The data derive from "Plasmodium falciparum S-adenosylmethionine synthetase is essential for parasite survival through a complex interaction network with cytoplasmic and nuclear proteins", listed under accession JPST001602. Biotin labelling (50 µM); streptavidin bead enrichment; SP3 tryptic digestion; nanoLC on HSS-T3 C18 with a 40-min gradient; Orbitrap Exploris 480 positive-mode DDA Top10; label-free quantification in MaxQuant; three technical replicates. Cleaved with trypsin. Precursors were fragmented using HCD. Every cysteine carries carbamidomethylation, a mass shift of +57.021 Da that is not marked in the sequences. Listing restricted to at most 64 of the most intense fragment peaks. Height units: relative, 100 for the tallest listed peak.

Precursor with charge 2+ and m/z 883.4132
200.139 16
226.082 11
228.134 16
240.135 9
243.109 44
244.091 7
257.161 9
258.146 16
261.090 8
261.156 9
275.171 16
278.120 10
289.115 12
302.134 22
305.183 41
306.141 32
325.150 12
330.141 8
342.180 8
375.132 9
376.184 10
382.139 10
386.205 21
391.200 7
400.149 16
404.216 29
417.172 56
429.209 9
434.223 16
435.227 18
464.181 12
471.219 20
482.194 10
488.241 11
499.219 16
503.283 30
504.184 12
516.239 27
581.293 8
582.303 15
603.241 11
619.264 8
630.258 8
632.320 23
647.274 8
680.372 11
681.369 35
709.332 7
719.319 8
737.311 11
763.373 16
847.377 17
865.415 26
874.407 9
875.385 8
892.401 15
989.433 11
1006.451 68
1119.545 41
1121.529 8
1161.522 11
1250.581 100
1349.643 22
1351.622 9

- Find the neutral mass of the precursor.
  1764.812 Da, i.e. (m/z − 1.00728) × 2.

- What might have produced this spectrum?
  SSNQVMINEMEVEQK
Est. probability: 99%

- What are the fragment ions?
  275.17 is y2, 404.22 is y3, 503.28 is y4, 632.32 is y5, 763.37 is y6, 892.40 is y7, 1006.45 is y8, 1119.55 is y9, 1250.58 is y10, 1349.64 is y11, 289.12 is b3, 417.17 is b4, 516.24 is b5, 647.27 is b6, 874.41 is b8, 257.16 is y2-H2O, 258.15 is y2-NH3, 386.21 is y3-H2O, 875.39 is y7-NH3, 989.43 is y8-NH3, 400.15 is b4-NH3, 499.22 is b5-NH3, 630.26 is b6-NH3, 200.14 is int(QV-CO), 226.08 is int(NE-H2O), 228.13 is int(QV), 243.11 is int(NQ), 244.09 is int(NE), 261.09 is int(EM), 330.14 is int(SNQ), 342.18 is int(NQV), 375.13 is int(NEM), 429.21 is int(SNQV)

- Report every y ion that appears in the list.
  y2, y3, y4, y5, y6, y7, y8, y9, y10 and y11.